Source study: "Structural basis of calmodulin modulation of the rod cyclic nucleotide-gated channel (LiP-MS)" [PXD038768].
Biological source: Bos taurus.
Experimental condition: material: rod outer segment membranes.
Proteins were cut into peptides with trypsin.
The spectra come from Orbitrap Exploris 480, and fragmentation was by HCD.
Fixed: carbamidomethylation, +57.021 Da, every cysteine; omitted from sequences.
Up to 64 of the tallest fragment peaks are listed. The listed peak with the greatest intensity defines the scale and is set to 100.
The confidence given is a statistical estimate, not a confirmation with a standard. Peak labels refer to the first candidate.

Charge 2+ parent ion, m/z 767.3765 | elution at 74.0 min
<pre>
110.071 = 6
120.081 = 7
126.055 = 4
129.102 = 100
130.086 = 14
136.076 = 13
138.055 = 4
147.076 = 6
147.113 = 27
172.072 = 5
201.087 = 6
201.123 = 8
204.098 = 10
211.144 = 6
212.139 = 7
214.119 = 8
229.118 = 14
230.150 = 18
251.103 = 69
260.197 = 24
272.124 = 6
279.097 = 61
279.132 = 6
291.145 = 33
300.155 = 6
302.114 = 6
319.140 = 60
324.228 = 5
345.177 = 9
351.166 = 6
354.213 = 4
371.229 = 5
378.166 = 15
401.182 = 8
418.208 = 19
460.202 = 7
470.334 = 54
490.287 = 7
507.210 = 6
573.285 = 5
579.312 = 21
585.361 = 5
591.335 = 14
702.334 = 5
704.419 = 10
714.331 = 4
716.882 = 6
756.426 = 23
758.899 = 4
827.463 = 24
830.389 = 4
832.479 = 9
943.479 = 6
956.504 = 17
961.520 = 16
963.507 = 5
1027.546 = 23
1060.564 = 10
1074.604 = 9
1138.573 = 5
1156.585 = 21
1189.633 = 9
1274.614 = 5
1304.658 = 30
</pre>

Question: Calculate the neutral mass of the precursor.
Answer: Computed: 1532.738 Da. Method: (m/z − 1.00728) × 2.

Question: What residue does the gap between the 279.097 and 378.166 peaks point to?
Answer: Peak-to-peak difference 99.069; matches valine (V), residue mass 99.068.

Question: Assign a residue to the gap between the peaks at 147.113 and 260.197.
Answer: The peaks are 113.084 apart, matching leucine or isoleucine (L/I) with residue mass 113.084.

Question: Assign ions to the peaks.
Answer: 147.113 (y1 +K), 260.197 (y2 +L), 470.334 (y4 +PL), 585.361 (y5 +D), 756.426 (y7 +GN), 827.463 (y8 +A), 956.504 (y9 +E), 1027.546 (y10 +A), 1156.585 (y11 +E), 279.097 (b2 +DY), 378.166 (b3 +V), 507.210 (b4 +E), 129.102 (y1-18), 130.086 (y1-17), 1138.573 (y11-18), 251.103 (a2), 172.072 (GN internal), 201.087 (EA internal), 201.123 (VE-28 internal), 211.144 (PL internal), 229.118 (VE internal), 272.124 (AEA internal), 300.155 (VEA internal), 324.228 (PLL internal), 136.076 (immonium Y)

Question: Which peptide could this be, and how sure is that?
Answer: DYVEAEAGNDPLLK
Assignment confidence: confident
Another precursor seems to contribute: TKDDLEQLTTEIK [z=2] - 230.150 (b2), 345.177 (b3), 460.202 (b4), 490.287 (y4), 573.285 (b5), 591.335 (y5), 702.334 (b6), 704.419 (y6), 830.389 (b7), 832.479 (y7), 943.479 (b8), 961.520 (y8), 1074.604 (y9), 1189.633 (y10), 1274.614 (b11), 1304.658 (y11)